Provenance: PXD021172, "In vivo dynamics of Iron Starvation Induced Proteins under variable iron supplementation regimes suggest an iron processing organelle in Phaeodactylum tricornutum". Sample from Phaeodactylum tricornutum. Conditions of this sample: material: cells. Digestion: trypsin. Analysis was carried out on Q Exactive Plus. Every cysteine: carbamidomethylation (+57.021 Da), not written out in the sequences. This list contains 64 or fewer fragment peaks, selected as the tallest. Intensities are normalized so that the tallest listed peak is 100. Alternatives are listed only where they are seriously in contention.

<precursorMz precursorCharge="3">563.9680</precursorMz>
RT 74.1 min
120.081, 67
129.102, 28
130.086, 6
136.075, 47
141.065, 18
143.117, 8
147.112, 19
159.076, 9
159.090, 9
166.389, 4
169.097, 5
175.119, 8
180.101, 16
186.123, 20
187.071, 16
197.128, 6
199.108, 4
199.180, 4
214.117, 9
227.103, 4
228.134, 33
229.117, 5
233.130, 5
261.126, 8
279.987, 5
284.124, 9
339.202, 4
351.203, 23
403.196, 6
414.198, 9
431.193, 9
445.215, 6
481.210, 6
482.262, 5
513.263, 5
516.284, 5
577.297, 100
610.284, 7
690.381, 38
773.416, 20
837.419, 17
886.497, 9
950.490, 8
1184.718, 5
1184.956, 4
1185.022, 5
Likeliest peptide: ADLNVGGILM[+15.9949]LPEGFK, 99%
Explained intensity: 74% | Source protein: Cytochrome f (petA, A0T0C9) | Protein's organism: Phaeodactylum tricornutum | Observed mass: 1688.882 Da
Marked peaks:
120.081, 67 <imm F>
129.102, 28 <y1-H2O>
130.086, 6 <y1-NH3>
136.075, 47 <?>
141.065, 18 <?>
143.117, 8 <?>
147.112, 19 <y1>
159.076, 9 <a2>
159.090, 9 <?>
166.389, 4 <?>
169.097, 5 <?>
175.119, 8 <?>
180.101, 16 <?>
186.123, 20 <int NV-CO>
187.071, 16 <b2>
197.128, 6 <?>
199.108, 4 <int PE-CO>
199.180, 4 <?>
214.117, 9 <int NV>
227.103, 4 <int PE>
228.134, 33 <int LN>
229.117, 5 <int DL>
233.130, 5 <int LM[+15.9949]-CO>
261.126, 8 <int LM[+15.9949]>
279.987, 5 <?>
284.124, 9 <int PEG>
339.202, 4 <?>
351.203, 23 <y3>
403.196, 6 <?>
414.198, 9 <b4>
431.193, 9 <int PEGF>
445.215, 6 <?>
481.210, 6 <?>
482.262, 5 <?>
513.263, 5 <b5>
516.284, 5 <?>
577.297, 100 <y5>
610.284, 7 <b7-NH3>
690.381, 38 <y6>
773.416, 20 <y7-CH4SO>
837.419, 17 <y7>
886.497, 9 <y8-CH4SO>
950.490, 8 <y8>
1184.718, 5 <?>
1184.956, 4 <?>
1185.022, 5 <?>